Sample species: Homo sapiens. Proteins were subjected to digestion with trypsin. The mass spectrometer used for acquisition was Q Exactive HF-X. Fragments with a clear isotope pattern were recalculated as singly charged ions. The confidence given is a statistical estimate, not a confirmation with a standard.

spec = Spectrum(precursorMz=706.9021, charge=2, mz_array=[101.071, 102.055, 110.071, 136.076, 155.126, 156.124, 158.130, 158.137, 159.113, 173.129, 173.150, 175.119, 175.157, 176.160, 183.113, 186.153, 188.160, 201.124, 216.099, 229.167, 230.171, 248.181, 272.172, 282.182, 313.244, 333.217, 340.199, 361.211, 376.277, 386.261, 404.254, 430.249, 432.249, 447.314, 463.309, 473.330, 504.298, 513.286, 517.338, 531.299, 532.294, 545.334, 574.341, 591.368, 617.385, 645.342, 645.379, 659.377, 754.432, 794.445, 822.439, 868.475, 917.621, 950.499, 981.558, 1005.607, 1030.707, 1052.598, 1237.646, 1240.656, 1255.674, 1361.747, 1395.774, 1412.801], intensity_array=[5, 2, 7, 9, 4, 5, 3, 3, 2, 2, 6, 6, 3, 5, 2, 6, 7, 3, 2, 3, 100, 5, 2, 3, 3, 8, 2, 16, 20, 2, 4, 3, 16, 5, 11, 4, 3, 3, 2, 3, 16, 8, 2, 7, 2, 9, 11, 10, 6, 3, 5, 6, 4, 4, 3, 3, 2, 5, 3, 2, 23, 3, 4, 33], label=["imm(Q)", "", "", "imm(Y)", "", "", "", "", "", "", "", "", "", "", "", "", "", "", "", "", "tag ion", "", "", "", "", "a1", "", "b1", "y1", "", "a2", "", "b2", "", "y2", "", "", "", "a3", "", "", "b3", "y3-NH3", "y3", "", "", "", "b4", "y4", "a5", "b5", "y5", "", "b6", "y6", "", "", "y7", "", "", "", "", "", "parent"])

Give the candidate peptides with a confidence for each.
[TMT6plex]-MALNYQSK[TMT6plex]
Estimated confidence: 99%

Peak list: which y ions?
y1, y2, y3, y4, y5, y6 and y7.

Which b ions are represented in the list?
b1, b2, b3, b4, b5 and b6.

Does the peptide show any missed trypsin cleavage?
No.

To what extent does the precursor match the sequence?
m/z (calc) = 706.9022; error = -0.2 ppm.